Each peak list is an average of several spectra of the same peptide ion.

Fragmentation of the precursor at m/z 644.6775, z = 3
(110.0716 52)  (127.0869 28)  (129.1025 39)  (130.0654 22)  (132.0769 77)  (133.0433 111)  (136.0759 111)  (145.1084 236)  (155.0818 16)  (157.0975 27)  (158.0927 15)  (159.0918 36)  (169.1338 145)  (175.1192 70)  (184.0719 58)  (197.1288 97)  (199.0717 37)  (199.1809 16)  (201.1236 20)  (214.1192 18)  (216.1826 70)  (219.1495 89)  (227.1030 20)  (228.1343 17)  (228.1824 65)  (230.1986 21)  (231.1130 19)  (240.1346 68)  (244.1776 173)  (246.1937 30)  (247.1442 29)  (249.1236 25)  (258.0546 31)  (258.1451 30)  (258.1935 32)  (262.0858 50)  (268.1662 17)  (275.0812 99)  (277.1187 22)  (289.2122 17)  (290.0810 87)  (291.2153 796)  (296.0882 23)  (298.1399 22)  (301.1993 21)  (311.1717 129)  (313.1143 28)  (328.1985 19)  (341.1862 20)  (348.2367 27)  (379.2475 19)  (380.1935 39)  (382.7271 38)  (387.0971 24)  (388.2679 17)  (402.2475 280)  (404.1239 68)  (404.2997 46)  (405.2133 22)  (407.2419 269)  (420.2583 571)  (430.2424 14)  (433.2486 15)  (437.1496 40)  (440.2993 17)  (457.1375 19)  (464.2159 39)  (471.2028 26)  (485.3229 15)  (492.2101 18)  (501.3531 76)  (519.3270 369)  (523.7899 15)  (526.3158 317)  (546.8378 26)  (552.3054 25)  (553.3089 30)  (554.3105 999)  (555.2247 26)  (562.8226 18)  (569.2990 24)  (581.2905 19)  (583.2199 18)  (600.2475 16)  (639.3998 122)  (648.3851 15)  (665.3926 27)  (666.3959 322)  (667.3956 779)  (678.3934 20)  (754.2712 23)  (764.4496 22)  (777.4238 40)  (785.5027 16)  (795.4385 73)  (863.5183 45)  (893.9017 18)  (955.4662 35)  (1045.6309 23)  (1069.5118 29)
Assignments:
m/z 291.2153: y_1 +K[iTRAQ4plex]
m/z 420.2583: y_2 +E
m/z 519.3270: y_3 +V
m/z 666.3959: y_4 +F
m/z 795.4385: y_5 +E
m/z 955.4662: y_6 +C[Carbamidomethyl]
m/z 1069.5118: y_7 +N
m/z 244.1776: b_1 +[iTRAQ4plex]-V
m/z 407.2419: b_2 +Y
m/z 554.3105: b_3 +F
m/z 667.3956: b_4 +L
m/z 764.4496: b_5 +P
m/z 863.5183: b_6 +V
m/z 402.2475: y_2-H2O
m/z 648.3851: y_4-H2O
m/z 777.4238: y_5-H2O
m/z 216.1826: a_1
m/z 379.2475: a_2
m/z 526.3158: a_3
m/z 639.3998: a_4
m/z 169.1338: internal-PV-CO
m/z 197.1288: internal-PV
m/z 214.1192: internal-VN
m/z 219.1495: internal-FV-CO
m/z 247.1442: internal-FV
m/z 249.1236: internal-EF-CO
m/z 262.0858: internal-C[Carbamidomethyl]E-CO
m/z 275.0812: internal-NC[Carbamidomethyl]
m/z 277.1187: internal-EF
m/z 290.0810: internal-C[Carbamidomethyl]E
m/z 311.1717: internal-PVN
m/z 404.1239: internal-NC[Carbamidomethyl]E
m/z 437.1496: internal-C[Carbamidomethyl]EF
m/z 471.2028: internal-PVNC[Carbamidomethyl]
m/z 600.2475: internal-PVNC[Carbamidomethyl]E
m/z 133.0433: Imm-C(cam)
m/z 136.0759: Imm-Y
m/z 145.1084: cleaved tag
Possible identities:
1) [iTRAQ4plex]-VYFLPVNC[Carbamidomethyl]EFVEK[iTRAQ4plex] - very strong, 99%
PTMs: an iTRAQ 4-plex tag on the N-terminus, carbamidomethylation on C8 and an iTRAQ 4-plex tag on K13
Calculated monoisotopic mass: 1931.0106 Da
Matched intensity: 79%
Order not shown by the fragments: none

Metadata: The biological material was derived from Plasmodium falciparum. Note that fragmentation was by HCD.